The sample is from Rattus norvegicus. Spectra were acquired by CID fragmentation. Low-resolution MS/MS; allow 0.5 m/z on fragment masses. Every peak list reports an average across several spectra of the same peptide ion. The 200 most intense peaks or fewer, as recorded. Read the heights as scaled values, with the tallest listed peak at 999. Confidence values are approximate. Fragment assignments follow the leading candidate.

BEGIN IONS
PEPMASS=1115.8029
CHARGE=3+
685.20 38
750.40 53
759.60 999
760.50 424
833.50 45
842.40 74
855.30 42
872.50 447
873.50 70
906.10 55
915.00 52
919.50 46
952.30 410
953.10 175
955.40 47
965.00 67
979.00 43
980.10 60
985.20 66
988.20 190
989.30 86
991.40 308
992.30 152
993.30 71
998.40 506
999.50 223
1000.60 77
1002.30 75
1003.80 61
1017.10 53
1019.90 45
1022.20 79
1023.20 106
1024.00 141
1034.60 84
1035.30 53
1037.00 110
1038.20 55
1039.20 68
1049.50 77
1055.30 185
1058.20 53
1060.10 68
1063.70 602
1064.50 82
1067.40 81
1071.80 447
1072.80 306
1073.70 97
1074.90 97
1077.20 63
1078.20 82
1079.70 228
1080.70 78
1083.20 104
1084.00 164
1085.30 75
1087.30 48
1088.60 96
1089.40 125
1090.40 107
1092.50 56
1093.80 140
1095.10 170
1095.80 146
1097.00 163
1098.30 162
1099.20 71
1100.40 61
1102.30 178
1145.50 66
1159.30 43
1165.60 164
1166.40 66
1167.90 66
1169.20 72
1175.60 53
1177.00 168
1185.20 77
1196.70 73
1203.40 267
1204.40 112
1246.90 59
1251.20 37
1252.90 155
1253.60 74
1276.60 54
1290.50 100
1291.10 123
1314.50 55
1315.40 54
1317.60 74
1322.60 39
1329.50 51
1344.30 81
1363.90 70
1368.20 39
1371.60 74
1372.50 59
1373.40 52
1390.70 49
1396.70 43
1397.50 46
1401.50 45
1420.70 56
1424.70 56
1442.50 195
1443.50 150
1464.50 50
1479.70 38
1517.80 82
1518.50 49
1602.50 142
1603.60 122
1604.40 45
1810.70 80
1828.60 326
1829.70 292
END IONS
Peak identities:
685.20	y6
759.60	y14^2
872.50	y16^2
952.30	y17^2
955.40	b7
988.20	y18^2
998.40	y9
999.50	y9 M+1
1023.20	y19^2
1071.80	y20^2
1102.30	b8
1165.60	b20-18^2
1203.40	b9
1204.40	b9 M+1
1252.90	y23^2
1371.60	b11
1372.50	b11 M+1
1442.50	b12
1443.50	b12 M+1
1602.50	b13
1603.60	b13 M+1
1828.60	b15
1829.70	b15 M+1
What it could be:
#1 C[Carbamidomethyl]EYLM[Oxidation]ELM[Oxidation]TPAAC[Carbamidomethyl]PEPPPEVPTDGDHDEL (prob. 0.90)
Modifications: carbamidomethylation on C1, oxidation on M5, oxidation on M8 and carbamidomethylation on C13
Chemical formula: C141H213N33O53S4
Monoisotopic mass: 3344.3869 Da
Backbone bonds with an ion: 11 of 28
Residues the ladder does not order: C1-E6, P14-E15, P16-V20, P21-D23, G24-L29